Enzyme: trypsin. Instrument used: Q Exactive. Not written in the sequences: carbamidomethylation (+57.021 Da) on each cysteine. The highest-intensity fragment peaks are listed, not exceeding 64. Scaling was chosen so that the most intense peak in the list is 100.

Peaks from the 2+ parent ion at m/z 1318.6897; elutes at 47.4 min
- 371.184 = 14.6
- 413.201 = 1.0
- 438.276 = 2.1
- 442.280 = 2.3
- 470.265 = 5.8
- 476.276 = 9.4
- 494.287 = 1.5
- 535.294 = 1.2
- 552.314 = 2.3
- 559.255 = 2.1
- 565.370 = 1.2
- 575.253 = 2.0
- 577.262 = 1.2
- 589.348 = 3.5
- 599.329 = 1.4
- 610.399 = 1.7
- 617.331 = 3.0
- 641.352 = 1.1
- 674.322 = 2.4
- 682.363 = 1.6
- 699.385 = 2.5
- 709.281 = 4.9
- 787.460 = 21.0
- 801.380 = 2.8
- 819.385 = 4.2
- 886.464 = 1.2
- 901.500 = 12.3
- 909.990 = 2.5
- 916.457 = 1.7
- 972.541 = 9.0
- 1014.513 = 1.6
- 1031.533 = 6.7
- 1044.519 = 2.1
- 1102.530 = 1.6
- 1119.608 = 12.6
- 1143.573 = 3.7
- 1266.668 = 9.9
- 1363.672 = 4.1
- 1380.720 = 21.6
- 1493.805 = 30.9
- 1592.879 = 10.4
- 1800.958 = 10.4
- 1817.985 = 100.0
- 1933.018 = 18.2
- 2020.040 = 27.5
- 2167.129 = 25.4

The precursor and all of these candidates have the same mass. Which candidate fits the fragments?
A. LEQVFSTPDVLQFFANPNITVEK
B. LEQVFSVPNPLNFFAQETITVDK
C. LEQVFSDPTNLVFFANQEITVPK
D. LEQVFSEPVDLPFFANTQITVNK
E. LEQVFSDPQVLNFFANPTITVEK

Candidate E, LEQVFSDPQVLNFFANPTITVEK.

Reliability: almost certain, 99%
Explained peaks: y4 476.276 | y5 589.348 | y7 787.460 | y8 901.500 | y9 972.541 | y10 1119.608 | y11 1266.668 | y12 1380.720 | y13 1493.805 | y14 1592.879 | y16 1817.985 | y17 1933.018 | y18 2020.040 | y19 2167.129 | b4 470.265 | b5 617.331 | b7 819.385 | b8 916.457 | b9 1044.519 | b10 1143.573 | y12-NH3 1363.672 | y16-NH3 1800.958 | b5-H2O 599.329 | b7-H2O 801.380 | int PQVL 438.276 | int PQVLN 552.314 | int PTITVE 641.352 | int PQVLNF 699.385